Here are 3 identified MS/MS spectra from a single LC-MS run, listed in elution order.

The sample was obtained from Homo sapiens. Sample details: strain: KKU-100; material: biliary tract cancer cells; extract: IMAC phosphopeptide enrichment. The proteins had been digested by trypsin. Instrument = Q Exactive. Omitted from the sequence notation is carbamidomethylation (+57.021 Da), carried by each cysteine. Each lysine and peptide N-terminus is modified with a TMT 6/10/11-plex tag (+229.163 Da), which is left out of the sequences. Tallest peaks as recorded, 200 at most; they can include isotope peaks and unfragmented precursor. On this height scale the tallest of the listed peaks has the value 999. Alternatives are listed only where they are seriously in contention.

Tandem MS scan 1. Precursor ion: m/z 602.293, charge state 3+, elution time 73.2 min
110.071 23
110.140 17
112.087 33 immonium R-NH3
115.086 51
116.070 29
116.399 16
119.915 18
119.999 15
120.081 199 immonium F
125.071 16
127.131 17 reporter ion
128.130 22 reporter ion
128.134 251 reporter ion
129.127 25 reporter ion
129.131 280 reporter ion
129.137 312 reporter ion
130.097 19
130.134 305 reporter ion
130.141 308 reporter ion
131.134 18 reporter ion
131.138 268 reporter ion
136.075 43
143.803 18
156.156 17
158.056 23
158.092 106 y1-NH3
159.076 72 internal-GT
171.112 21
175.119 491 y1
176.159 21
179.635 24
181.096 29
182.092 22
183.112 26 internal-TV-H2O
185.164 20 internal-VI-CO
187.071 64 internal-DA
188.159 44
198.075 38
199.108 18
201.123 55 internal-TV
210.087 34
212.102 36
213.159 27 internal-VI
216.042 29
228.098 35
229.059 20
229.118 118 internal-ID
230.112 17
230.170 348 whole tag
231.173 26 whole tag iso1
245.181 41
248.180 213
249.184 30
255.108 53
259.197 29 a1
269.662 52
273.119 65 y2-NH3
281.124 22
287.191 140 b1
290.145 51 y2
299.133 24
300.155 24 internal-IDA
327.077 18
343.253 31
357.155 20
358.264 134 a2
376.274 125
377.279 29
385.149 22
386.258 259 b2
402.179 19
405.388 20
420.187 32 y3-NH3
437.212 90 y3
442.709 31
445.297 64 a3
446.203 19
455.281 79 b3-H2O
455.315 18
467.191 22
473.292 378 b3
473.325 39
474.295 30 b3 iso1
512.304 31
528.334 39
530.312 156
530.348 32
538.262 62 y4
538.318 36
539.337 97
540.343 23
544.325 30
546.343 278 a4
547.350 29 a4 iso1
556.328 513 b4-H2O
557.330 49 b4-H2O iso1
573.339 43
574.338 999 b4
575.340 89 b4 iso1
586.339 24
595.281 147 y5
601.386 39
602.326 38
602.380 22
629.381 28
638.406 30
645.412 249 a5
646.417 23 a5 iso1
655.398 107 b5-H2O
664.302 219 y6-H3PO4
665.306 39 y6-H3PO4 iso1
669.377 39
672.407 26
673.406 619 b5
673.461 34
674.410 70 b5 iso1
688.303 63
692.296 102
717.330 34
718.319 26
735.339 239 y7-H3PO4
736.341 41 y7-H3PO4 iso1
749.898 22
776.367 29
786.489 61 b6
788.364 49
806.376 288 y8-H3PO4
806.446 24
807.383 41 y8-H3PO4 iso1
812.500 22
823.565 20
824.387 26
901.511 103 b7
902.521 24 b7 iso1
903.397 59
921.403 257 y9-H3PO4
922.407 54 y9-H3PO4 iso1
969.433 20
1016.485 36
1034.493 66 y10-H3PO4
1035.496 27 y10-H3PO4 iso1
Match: GVSTVIDAAS[+79.9663]GTFDR (confidence 0.99)
Molecular formula: C71[13C]4H123N19[15N]O29P | Species: Homo sapiens

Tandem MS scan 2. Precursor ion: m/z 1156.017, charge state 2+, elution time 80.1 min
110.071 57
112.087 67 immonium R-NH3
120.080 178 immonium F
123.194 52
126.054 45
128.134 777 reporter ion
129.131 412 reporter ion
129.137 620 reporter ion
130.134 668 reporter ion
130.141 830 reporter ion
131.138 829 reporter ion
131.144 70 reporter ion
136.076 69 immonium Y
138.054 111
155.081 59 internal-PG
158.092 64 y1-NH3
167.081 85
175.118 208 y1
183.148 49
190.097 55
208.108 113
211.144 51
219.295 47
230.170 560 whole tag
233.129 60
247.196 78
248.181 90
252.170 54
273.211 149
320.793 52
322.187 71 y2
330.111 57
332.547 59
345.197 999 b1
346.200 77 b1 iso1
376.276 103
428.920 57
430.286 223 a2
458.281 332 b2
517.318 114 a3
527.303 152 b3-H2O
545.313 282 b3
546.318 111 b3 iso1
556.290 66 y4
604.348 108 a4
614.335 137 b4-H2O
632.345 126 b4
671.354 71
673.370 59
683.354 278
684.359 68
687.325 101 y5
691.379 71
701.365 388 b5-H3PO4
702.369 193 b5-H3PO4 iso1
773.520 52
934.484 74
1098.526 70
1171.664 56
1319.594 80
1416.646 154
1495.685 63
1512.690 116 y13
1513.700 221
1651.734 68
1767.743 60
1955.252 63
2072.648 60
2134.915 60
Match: DLSSS[+79.9663]PPGPYGQEMYAFR (confidence 0.95)
Molecular formula: C97[13C]4H149N23[15N]O34PS | Species: Homo sapiens

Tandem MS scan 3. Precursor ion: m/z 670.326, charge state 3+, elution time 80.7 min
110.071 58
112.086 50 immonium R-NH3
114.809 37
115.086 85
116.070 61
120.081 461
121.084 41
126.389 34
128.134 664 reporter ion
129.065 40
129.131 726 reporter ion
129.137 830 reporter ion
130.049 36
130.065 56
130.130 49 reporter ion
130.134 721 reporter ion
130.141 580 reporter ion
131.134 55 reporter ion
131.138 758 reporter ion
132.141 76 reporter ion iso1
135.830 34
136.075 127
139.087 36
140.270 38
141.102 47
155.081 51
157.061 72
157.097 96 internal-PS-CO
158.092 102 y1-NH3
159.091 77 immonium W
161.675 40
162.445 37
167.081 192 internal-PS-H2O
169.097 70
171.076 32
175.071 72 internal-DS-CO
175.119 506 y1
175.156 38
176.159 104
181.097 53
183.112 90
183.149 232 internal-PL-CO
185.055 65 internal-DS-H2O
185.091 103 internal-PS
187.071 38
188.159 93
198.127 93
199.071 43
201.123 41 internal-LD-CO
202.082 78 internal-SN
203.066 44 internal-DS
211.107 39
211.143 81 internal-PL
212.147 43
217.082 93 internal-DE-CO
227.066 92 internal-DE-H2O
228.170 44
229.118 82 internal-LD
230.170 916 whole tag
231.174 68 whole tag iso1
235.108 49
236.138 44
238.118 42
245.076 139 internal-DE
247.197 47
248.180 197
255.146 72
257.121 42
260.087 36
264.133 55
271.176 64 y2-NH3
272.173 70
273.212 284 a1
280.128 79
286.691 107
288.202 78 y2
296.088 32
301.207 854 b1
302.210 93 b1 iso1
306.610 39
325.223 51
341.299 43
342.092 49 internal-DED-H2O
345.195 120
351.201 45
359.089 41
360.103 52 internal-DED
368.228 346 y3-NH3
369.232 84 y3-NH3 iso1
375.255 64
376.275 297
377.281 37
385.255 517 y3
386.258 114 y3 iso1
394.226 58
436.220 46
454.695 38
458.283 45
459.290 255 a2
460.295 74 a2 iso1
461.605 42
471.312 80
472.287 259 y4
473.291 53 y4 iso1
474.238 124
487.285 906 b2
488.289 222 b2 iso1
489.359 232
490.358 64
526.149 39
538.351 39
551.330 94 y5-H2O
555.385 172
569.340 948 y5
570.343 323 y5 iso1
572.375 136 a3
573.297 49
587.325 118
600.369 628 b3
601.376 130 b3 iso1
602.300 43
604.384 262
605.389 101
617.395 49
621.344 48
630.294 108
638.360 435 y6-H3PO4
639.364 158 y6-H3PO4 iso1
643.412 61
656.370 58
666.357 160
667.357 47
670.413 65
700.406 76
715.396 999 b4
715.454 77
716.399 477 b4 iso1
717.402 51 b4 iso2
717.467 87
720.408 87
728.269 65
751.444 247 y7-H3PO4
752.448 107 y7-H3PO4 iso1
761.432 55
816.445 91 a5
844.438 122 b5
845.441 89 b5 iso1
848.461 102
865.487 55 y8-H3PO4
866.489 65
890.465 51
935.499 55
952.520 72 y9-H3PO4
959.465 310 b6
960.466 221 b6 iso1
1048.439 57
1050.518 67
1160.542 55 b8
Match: AWLDEDSNLS[+79.9663]PSPLR (confidence 0.99)
Molecular formula: C82[13C]4H135N21[15N]O31P | Species: Homo sapiens